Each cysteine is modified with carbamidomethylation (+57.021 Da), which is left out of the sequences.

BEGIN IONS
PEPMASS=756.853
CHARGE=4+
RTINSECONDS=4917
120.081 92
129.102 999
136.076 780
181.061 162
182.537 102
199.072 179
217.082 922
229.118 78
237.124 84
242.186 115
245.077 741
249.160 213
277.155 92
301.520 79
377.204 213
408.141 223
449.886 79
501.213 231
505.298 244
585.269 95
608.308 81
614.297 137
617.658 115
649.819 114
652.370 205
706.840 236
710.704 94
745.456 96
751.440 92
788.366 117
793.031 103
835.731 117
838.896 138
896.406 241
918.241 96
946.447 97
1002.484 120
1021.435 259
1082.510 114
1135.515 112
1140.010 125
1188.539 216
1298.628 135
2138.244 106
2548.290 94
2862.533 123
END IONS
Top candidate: DEYIKPN[Deamidated]CIVDTYNCCNLVFKKET
Reliability: 98%
Mods: deamidation on N7 | Elemental formula: C131H202N32O44S3 | Calculated mass: 3023.3715 Da | Bond coverage: 15 of 23
What each peak is:
377.204: y3
505.298: y4
652.370: y5
751.440: y6
1298.628: y10
649.819: y10²⁺
706.840: y11²⁺
788.366: y12²⁺
838.896: y13²⁺
896.406: y14²⁺
1002.484: y16²⁺
1082.510: y17²⁺
1140.010: y18²⁺
1188.539: y19²⁺
245.077: b2
408.141: b3
1021.435: b8
217.082: a2
242.186: internal IK
249.160: internal YI-CO
277.155: internal YI
501.213: internal KPN[Deamidated]C
585.269: internal PN[Deamidated]CIV
120.081: Imm-F
136.076: Imm-Y

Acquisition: Digest: Asp-N. Fragmentation: HCD; instrument: Orbitrap Exploris 480.